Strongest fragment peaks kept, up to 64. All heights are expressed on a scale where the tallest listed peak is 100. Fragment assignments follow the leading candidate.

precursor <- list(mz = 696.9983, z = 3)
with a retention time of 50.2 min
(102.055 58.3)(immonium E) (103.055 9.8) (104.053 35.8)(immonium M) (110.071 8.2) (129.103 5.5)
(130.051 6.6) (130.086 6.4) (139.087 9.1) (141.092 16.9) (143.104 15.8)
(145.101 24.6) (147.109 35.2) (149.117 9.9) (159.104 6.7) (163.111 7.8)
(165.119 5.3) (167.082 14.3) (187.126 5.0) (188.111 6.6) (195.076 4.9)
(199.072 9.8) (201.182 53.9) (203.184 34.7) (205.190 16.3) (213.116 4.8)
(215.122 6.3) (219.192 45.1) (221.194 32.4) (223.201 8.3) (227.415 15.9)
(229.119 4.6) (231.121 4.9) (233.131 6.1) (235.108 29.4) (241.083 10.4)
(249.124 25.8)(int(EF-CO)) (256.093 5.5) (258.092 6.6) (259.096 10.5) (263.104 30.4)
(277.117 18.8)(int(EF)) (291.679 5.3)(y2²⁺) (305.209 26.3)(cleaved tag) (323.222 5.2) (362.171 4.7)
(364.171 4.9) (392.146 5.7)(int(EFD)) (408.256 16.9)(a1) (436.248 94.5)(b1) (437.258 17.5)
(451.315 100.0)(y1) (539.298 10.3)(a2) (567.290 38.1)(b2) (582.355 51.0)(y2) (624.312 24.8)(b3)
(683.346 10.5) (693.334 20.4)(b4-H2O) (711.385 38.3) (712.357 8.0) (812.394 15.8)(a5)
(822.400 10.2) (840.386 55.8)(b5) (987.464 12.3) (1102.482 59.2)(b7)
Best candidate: (itraq8)-MMGSEFDFEEMK(itraq8)
Estimated confidence: 99%
Other contenders: none
PTMs: an iTRAQ 8-plex tag on the N-terminus and an iTRAQ 8-plex tag on K12 | Calculated monoisotopic mass: 2087.9827 Da | Explained intensity: 51% | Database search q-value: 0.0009 | Observed mass: 2087.973 Da

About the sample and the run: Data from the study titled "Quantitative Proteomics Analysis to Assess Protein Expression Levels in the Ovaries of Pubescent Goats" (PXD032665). This one is from Capra hircus. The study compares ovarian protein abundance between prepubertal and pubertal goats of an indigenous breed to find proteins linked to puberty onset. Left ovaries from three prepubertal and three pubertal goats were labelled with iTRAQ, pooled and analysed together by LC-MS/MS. The sample: strain: Anhui white goat; material: ovary; itraq mix: prepubertal and pubertal ovaries. Peptides were generated by digestion with trypsin. Analysis was carried out on Q Exactive HF.